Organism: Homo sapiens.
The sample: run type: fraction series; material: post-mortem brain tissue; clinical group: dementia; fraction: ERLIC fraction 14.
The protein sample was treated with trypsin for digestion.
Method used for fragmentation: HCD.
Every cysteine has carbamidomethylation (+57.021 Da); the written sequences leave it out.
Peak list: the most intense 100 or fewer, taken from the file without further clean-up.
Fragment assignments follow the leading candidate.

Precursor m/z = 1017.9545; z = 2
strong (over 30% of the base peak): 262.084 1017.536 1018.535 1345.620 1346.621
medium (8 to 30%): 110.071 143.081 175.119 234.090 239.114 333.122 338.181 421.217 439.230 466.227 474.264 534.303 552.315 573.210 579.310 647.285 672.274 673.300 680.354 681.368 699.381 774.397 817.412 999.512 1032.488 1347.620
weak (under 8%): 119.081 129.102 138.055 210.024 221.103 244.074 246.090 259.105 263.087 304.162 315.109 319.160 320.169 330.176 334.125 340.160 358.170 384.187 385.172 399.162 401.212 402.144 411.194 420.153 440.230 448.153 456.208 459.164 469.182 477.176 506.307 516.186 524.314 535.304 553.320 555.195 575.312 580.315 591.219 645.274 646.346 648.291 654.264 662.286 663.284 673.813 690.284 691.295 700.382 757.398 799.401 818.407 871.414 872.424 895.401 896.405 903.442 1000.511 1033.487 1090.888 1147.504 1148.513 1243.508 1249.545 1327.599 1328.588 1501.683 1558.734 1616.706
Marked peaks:
mz,ion
175.119,y1 +R
304.162,y2 +E
474.264,y4 +GL
575.312,y5 +T
646.346,y6 +A
774.397,y7 +Q
903.442,y8 +E
1032.488,y9 +E
1147.504,y10 +D
1345.620,y12 +PT
673.300,y12 2+
1501.683,y14 +GV
1558.734,y15 +G
262.084,b2 +[+43.0058]-SM
333.122,b3 +A
420.153,b4 +S
477.176,b5 +G
591.219,b7 +GG
690.284,b8 +V
1327.599,y12-H2O
244.074,b2-H2O
315.109,b3-H2O
402.144,b4-H2O
459.164,b5-H2O
516.186,b6-H2O
573.210,b7-H2O
672.274,b8-H2O
1243.508,b13-H2O
234.090,a2
662.286,a8
259.105,int. SGGG
358.170,int. QATG
263.087,b2 M+1
334.125,b3 M+1
663.284,a8 M+1
1033.487,y9 M+1
1148.513,y10 M+1
1346.621,y12 M+1
1347.620,y12 M+2
Suggested sequence: [+43.0058]-SMASGGGVPTDEEQATGLER, probability 99%
Modifications: carbamylation on the N-terminus
Elemental formula: C80H131N25O35S
Precursor mass error: -0.8 ppm
Bonds covered: 16 of 19
Neutral mass: 2033.894 Da
Residues whose order the peaks leave open: S1-M2, P9-T10, G17-L18